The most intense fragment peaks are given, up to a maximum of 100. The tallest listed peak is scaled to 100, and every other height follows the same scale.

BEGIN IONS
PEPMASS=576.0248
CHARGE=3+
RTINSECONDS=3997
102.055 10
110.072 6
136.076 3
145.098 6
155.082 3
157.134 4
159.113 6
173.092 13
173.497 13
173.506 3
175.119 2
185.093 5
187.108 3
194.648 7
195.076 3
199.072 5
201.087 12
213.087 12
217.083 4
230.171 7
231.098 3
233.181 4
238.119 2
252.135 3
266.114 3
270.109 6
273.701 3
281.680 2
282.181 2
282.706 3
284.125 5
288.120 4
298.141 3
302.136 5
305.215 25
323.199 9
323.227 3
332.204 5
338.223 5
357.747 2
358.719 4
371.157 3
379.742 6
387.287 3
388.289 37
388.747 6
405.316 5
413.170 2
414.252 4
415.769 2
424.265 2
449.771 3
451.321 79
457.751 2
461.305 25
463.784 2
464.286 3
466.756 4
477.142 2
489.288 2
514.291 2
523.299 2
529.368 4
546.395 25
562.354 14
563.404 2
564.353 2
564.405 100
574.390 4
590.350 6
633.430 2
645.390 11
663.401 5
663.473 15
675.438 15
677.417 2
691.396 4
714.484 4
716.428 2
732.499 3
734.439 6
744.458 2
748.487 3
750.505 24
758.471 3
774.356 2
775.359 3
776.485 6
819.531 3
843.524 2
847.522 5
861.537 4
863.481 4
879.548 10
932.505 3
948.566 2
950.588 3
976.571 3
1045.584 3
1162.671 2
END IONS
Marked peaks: {"451.321": "y1", "564.405": "y2", "282.706": "y2^2", "663.473": "y3", "750.505": "y4", "879.548": "y5", "950.588": "y6", "546.395": "b2", "273.701": "b2^2", "675.438": "b3", "338.223": "b3^2", "776.485": "b4", "388.747": "b4^2", "847.522": "b5", "424.265": "b5^2", "976.571": "b6", "1162.671": "b8", "732.499": "y4-H2O", "861.537": "y5-H2O", "529.368": "b2-NH3", "758.471": "b4-H2O", "379.742": "b4-H2O^2", "1045.584": "b7-H2O", "523.299": "b7-H2O^2", "748.487": "a4", "819.531": "a5", "948.566": "a6", "145.098": "internal TA-CO", "155.082": "internal TA-H2O", "159.113": "internal SV-CO", "173.092": "internal TA", "187.108": "internal SV", "199.072": "internal ES-H2O", "201.087": "internal AE", "213.087": "internal ET-H2O", "217.083": "internal ES", "231.098": "internal ET", "270.109": "internal AES-H2O", "284.125": "internal ETA-H2O", "288.120": "internal AES", "302.136": "internal ETA", "562.354": "internal K[TMTpro]E", "645.390": "internal K[TMTpro]ET-H2O", "663.401": "internal K[TMTpro]ET", "734.439": "internal K[TMTpro]ETA", "102.055": "imm. E", "305.215": "intact tag"}
Match: LK[TMTpro]ETAESVLK[TMTpro], very high
Formula: C65[13C]14H138N14[15N]4O23
Precursor error: -0.4 ppm
Intensity explained: 67%
Bonds covered: 8 of 9
Neutral mass: 1725.053 Da

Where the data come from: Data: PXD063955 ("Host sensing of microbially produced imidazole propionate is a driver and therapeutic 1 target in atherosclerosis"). The analysed material came from Mus musculus. Peptides were produced with trypsin as the protease. MS instrument: Orbitrap Fusion | fragmentation: HCD.